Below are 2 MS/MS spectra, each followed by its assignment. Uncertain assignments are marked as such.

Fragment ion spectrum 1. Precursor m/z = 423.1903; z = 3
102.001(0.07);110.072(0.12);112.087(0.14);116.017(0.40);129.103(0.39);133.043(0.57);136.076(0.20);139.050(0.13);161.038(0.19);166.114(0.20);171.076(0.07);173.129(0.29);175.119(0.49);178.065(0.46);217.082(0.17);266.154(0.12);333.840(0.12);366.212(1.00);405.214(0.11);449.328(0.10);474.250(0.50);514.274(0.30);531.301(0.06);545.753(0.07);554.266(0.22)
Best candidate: C[+57.0215]C[+57.0215]TDSLAERR [99%]
Modifications: carbamidomethylation on C1 and carbamidomethylation on C2; Explained intensity: 59%; Source protein: Albumin (ALB, P35747); Position in protein: 499-508; Stretches of unproven order: T3-D4, S5-L6, A7-E8
Labelled peaks: 112.087 -> imm. R-NH3, 133.043 -> a(1), 166.114 -> y(2)++, 175.119 -> y(1), 217.082 -> int. TD, 266.154 -> y(4)++, 366.212 -> y(6)++, 474.250 -> y(8)++, 514.274 -> y(4)-NH3, 531.301 -> y(4), 545.753 -> y(9)-NH3++, 554.266 -> y(9)++

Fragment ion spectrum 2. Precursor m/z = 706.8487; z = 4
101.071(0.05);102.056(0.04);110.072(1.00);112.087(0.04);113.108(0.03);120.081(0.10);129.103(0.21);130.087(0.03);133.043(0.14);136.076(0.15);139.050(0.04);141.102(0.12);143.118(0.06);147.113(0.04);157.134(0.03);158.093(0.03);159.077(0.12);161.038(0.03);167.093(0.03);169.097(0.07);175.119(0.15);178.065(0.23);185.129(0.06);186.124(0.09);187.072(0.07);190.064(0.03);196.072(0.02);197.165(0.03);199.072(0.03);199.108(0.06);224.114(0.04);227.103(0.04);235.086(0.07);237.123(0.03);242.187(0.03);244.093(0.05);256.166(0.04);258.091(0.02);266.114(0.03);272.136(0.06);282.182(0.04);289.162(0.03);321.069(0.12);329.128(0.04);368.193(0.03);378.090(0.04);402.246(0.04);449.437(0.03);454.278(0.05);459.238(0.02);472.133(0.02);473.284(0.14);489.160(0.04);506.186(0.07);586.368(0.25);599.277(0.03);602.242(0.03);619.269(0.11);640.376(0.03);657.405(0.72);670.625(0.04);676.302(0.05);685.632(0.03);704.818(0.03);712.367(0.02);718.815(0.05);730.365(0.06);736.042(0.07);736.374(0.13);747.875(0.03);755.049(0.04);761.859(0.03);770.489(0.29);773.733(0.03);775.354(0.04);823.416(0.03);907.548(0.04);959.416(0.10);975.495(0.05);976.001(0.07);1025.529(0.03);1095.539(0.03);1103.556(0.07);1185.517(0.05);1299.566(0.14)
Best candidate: [+57.0215]-C[+57.0215]C[+57.0215]KLPESERLPC[+57.0215]SENHLALALNR [50%] or C[+57.0215]C[+57.0215]K[+57.0215]LPESERLPC[+57.0215]SENHLALALNR [40%]
The site of the modification is ambiguous.
Source protein: Albumin (ALB, P35747); Position in protein: 460-482
Labelled peaks (first sequence): 102.056 -> imm. E, 110.072 -> imm. H, 112.087 -> imm. R-NH3, 133.043 -> imm. C(cam), 157.134 -> int. LA-CO, 158.093 -> y(1)-NH3, 175.119 -> y(1), 185.129 -> int. LA, 190.064 -> a(1), 199.108 -> int. PE-CO, 227.103 -> int. PE, 242.187 -> int. KL, 244.093 -> int. EN, 256.166 -> int. ALA, 258.091 -> int. PC[+57.0215], 272.136 -> y(2)-NH3, 289.162 -> y(2), 378.090 -> b(2), 402.246 -> y(3), 454.278 -> y(8)++, 473.284 -> y(4), 489.160 -> b(3)-NH3, 506.186 -> b(3), 586.368 -> y(5), 599.277 -> int. PESER, 602.242 -> b(4)-NH3, 619.269 -> b(4), 640.376 -> y(6)-NH3, 657.405 -> y(6), 685.632 -> b(16)+++, 712.367 -> int. PESERL, 736.042 -> y(19)+++, 736.374 -> y(19)+++ isotope, 747.875 -> y(13)++, 770.489 -> y(7), 773.733 -> y(20)+++, 907.548 -> y(8), 959.416 -> b(15)++, 1103.556 -> y(19)++

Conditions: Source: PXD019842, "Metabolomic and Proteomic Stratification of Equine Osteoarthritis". The material is from Equus caballus. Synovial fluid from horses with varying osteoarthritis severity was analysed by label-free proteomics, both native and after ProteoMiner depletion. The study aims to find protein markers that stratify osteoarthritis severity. Proteolytic enzyme: trypsin. Instrument for these spectra: Q Exactive.